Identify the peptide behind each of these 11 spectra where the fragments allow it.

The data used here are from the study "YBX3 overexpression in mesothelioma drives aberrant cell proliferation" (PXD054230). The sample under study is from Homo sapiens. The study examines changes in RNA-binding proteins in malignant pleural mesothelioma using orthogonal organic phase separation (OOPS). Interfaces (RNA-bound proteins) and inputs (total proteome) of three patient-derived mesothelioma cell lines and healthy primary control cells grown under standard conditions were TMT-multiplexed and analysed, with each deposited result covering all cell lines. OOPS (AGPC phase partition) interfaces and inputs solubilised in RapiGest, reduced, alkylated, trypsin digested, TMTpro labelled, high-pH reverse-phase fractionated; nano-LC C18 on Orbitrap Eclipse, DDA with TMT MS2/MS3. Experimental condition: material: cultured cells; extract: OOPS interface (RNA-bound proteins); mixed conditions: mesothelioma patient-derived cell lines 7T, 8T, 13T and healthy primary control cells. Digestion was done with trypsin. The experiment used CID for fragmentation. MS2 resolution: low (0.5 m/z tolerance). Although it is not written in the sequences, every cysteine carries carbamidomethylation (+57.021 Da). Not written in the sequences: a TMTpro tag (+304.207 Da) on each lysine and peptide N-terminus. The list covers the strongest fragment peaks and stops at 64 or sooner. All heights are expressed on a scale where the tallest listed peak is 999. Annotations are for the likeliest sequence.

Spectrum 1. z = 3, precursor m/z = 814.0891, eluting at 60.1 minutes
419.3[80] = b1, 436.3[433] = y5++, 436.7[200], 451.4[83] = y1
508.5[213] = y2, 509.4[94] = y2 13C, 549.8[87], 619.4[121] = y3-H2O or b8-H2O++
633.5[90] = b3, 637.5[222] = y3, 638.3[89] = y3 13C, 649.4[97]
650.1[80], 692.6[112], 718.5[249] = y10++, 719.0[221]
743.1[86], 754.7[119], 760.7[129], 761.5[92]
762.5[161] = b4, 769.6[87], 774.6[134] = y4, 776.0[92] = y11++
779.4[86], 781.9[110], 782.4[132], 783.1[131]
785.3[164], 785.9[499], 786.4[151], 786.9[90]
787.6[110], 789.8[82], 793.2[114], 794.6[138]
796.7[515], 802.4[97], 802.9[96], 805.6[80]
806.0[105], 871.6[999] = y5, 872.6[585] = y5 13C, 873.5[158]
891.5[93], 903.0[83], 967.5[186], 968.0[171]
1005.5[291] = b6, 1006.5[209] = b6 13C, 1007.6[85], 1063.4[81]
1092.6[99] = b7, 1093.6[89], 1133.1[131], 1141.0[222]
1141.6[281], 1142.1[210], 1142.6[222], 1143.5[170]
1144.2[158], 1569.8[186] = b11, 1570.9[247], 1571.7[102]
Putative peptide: NLTEQN(deam)SYSNIPHEGK, probability 90%; else NLTEQ(deam)NSYSNIPHEGK, probability 5%
These differ only in where the modification sits.
PTMs: deamidation on N6
Bond coverage: 11 of 15
Observed mass: 2439.245 Da

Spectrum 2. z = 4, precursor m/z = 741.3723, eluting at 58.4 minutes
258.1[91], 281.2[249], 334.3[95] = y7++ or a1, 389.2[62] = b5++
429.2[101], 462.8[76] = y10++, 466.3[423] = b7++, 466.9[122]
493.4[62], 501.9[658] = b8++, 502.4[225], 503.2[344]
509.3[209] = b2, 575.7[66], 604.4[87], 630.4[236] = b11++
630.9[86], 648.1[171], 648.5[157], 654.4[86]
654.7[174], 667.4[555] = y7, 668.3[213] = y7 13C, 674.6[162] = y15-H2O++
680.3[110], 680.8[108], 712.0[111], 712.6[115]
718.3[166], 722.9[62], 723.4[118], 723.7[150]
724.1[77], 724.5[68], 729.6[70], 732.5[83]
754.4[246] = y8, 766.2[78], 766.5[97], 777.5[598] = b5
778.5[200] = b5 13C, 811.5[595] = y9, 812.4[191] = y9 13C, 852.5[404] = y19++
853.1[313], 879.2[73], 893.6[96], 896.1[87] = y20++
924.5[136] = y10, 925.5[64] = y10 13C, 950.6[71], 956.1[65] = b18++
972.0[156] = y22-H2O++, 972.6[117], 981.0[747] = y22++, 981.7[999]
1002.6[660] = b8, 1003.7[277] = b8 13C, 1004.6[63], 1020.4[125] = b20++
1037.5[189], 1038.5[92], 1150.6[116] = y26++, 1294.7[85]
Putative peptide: GFPGNPGAP(ox)GSP(ox)GPAGQQGAIGSP(ox)GPAGPR, probability 30%
Observed mass: 2961.460 Da

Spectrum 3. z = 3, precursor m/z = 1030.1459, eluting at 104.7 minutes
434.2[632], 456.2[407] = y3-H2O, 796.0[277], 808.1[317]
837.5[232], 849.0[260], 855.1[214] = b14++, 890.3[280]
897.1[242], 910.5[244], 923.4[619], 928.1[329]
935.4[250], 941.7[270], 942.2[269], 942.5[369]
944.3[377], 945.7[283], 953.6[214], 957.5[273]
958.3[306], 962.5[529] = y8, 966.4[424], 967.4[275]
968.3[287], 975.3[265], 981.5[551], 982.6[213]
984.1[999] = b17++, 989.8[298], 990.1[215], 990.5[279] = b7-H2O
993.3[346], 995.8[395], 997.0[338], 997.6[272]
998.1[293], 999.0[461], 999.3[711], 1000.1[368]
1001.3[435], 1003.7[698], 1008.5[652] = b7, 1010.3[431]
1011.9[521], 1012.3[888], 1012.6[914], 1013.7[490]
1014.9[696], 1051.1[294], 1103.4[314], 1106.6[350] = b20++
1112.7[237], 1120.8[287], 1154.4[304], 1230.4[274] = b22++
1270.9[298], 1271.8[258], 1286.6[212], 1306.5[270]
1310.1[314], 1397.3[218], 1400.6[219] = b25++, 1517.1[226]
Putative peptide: GM(ox)EGLISPTEAMGNSNGASSSCPGWLR with an M+2 precursor, probability 45%; else GM(ox)EGLISPTEAMGNSN(deam)GASSSCPGWLR with an M+1 precursor, probability 5%; else GMEGLISPTEAM(ox)GNSNGASSSCPGWLR with an M+2 precursor, probability 5%
Observed mass: 3087.416 Da (M+2 peak)

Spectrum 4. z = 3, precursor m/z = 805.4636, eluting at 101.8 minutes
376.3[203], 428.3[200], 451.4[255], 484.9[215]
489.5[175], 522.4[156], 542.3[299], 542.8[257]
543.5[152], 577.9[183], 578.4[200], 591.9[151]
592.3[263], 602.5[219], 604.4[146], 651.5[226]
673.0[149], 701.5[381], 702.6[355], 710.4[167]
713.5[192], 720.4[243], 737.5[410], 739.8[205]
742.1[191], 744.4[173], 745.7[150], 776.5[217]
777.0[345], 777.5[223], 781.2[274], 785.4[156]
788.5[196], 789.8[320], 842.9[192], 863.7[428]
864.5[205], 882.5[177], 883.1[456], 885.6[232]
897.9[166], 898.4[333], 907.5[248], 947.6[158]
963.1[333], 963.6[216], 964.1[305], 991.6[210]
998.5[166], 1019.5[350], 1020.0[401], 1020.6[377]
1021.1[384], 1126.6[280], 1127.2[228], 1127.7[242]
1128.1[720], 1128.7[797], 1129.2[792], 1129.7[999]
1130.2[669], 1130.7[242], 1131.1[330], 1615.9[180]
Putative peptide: unassigned
Observed mass: 2413.369 Da

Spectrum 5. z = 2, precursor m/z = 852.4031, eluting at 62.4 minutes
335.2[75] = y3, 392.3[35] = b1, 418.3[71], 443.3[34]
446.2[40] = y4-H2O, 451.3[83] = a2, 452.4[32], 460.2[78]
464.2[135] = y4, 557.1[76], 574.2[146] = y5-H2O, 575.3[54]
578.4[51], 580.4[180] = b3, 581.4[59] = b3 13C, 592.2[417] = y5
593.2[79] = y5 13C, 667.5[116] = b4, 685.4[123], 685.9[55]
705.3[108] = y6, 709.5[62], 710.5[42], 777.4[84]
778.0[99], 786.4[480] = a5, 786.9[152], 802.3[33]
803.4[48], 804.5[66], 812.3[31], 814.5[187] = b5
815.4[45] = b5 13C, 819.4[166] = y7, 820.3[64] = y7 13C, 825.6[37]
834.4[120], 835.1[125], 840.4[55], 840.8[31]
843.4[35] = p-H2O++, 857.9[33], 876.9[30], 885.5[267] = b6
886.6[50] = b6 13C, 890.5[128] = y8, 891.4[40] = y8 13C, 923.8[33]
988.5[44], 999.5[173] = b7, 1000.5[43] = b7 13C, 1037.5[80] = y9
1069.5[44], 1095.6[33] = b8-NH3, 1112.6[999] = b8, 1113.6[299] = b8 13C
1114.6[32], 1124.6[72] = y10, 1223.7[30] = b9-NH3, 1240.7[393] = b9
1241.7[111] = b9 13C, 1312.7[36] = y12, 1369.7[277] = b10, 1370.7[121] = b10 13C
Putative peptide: SSTSFANIQEN(deam)SN, probability 85%; else SSTSFANIQENSN(deam), probability 5%
These differ only in where the modification sits.
PTMs: deamidation on N11
Bond coverage: 9 of 12
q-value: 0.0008
Protein: Osteopetrosis-associated transmembrane protein 1 (OSTM1, Q86WC4)
Location: 322-334
Observed mass: 1702.792 Da

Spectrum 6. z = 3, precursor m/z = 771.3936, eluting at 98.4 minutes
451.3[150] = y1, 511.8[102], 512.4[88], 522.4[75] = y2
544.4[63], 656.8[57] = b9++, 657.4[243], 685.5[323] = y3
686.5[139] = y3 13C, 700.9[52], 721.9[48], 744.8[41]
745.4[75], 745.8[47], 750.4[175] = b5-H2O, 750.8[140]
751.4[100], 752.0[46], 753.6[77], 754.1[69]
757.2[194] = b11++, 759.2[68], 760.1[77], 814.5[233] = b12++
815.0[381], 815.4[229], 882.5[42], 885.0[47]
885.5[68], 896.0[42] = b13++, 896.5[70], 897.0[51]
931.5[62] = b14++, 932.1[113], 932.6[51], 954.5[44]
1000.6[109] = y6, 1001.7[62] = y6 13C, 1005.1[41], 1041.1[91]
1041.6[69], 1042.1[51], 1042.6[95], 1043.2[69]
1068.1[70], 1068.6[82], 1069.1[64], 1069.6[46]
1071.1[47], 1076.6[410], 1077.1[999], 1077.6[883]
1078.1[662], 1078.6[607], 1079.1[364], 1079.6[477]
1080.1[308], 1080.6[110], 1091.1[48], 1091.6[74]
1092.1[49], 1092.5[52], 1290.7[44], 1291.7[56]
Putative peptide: TTGFGMIYDSLDYAK with a sodium ion in place of a proton (+21.982 Da) (unlocalised), probability 40%
Observed mass: 2311.159 Da

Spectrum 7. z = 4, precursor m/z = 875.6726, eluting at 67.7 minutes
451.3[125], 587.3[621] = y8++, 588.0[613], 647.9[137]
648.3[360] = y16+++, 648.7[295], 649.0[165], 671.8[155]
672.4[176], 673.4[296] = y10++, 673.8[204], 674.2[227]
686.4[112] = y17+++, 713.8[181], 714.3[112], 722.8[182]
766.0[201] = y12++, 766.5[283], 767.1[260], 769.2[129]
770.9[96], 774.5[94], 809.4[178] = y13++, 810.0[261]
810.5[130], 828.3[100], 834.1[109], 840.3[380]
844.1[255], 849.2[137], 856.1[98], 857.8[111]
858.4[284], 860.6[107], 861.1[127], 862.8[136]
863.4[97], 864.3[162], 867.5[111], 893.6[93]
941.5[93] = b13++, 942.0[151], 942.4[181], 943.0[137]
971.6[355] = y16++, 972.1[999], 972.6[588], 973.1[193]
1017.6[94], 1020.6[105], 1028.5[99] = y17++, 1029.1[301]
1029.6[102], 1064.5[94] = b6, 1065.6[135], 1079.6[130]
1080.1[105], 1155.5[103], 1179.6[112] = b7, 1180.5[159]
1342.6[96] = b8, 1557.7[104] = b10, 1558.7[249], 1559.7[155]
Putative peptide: NDQDTWDYTNPNLSGQGDPGSNPNKR with an M+1 precursor, probability 75%; else NDQDTWDYTN(deam)PNLSGQGDPGSNPNKR, probability 10%
Protein: Heterogeneous nuclear ribonucleoprotein L (HNRNPL, P14866)
Location: 278-303
Observed mass: 3498.661 Da (M+1 peak)

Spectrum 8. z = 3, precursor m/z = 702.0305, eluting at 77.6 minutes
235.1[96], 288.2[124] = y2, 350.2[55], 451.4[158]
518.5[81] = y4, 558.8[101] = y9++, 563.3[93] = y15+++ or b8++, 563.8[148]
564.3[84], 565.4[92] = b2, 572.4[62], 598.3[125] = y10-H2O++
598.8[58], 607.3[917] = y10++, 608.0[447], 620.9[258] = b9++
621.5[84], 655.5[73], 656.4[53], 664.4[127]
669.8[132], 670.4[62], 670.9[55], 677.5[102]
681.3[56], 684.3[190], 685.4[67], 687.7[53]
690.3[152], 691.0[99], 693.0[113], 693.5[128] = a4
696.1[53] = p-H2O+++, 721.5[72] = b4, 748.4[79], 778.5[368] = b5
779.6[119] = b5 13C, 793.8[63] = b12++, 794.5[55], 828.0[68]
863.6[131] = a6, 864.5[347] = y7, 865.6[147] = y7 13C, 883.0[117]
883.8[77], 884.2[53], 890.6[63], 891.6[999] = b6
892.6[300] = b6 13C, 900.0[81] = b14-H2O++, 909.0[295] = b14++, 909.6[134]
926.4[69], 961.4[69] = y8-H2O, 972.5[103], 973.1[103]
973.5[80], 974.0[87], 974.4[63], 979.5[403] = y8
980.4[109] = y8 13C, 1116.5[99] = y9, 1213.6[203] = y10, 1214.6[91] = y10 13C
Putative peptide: IFVGGIPHN(deam)CGETELR, probability 99%
PTMs: deamidation on N9
Bond coverage: 9 of 15
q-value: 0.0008
Protein: DAZ-associated protein 1 (DAZAP1, Q96EP5)
Location: 115-130
Observed mass: 2103.070 Da

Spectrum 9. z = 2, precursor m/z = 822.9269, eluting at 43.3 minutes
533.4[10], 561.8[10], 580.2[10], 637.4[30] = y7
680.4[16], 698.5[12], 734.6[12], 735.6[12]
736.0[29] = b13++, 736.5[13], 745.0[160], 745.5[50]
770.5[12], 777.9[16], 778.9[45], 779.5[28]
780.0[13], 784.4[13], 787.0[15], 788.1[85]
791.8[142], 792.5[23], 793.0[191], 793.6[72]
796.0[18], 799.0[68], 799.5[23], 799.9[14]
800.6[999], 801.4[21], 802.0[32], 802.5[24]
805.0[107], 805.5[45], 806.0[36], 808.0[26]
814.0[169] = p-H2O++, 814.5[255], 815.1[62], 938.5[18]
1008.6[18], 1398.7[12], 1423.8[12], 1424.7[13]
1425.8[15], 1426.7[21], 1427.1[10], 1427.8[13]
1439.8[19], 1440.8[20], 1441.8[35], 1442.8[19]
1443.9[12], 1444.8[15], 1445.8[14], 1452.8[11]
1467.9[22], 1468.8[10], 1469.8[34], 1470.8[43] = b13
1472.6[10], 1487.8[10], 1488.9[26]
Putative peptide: GGNFSGR(me2)GGFGGSR, probability 40%
Observed mass: 1643.839 Da

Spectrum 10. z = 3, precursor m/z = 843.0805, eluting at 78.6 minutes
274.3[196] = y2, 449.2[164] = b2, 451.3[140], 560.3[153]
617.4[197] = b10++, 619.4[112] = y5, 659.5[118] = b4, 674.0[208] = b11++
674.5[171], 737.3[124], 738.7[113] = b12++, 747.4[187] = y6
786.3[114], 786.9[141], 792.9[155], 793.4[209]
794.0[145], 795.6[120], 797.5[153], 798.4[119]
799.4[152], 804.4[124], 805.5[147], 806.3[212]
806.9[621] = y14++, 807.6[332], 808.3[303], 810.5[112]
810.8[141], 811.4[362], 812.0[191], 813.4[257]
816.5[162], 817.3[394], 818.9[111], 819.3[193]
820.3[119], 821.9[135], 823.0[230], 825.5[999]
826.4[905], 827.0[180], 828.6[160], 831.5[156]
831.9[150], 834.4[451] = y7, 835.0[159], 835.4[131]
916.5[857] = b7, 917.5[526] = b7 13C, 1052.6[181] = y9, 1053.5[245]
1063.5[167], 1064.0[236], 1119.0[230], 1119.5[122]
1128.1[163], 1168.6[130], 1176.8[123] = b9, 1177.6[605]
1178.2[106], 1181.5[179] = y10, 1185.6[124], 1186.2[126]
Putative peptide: GSPLN(deam)AAPYGIESMSQDTEVR, probability 95%
PTMs: deamidation on N5
Bond coverage: 11 of 20
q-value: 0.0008
Protein: Tyrosine-protein phosphatase non-receptor type 1 (PTPN1, P18031)
Location: 351-371
Observed mass: 2526.220 Da

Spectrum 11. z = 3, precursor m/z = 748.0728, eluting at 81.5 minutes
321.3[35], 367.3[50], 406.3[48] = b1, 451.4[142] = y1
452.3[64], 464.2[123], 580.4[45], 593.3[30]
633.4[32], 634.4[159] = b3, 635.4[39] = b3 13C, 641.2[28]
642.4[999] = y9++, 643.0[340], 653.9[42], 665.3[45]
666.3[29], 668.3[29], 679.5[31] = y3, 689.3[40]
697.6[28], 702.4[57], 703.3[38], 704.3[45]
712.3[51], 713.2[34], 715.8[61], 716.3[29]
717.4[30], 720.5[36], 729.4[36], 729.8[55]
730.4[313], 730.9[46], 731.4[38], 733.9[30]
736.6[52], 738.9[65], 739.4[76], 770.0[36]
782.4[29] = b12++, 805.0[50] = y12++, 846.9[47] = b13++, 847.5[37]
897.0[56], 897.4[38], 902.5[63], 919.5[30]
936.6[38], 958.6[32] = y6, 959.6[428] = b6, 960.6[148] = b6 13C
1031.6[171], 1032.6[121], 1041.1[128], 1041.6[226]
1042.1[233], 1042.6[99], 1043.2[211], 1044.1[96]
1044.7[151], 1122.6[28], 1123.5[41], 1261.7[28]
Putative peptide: TVEIPDPVEAGEEVK and a sodium ion in place of a proton (+21.982 Da), position not fixed by the fragments, probability 90%
Protein: Protein-glutamine gamma-glutamyltransferase 2 (TGM2, P21980)
Location: 635-649
Observed mass: 2241.197 Da